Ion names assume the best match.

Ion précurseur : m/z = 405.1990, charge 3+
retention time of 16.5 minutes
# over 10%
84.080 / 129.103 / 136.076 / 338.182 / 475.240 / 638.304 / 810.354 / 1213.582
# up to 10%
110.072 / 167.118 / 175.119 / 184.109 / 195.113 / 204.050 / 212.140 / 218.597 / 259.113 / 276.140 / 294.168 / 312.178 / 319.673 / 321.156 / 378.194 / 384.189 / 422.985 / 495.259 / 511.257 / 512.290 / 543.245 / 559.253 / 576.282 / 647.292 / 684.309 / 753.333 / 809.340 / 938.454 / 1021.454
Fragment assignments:
84.080: imm(K-NH3)
110.072: imm(H)
136.076: imm(Y)
212.140: b(2)-CH4SO
259.113: b(2)-NH3
276.140: b(2)
294.168: internal HR
321.156: y(2)-NH3
338.182: y(2)
475.240: y(3)
543.245: y(8)^2
559.253: b(5)-NH3
576.282: b(5)
638.304: y(4)
753.333: y(5)
810.354: y(6)
938.454: y(7)
1213.582: p
Interpretation: KM(ox)KGDYHRY
Confidence: 0.99
Other candidates: none
Mods: oxidation on M2
Cleavages seen: 7 of 8
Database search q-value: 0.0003
Protein: 14-3-3 protein epsilon (YWHAE, P62258)
Neutral mass: 1212.575 Da

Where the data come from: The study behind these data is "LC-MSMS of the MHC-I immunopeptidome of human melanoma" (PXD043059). Organism: Homo sapiens. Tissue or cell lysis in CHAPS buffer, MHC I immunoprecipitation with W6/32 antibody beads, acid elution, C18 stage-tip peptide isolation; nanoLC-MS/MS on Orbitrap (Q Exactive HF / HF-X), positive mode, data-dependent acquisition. Sample details: extract: MHC class I immunoprecipitated peptides. Digestion: none; peptides measured without protease treatment.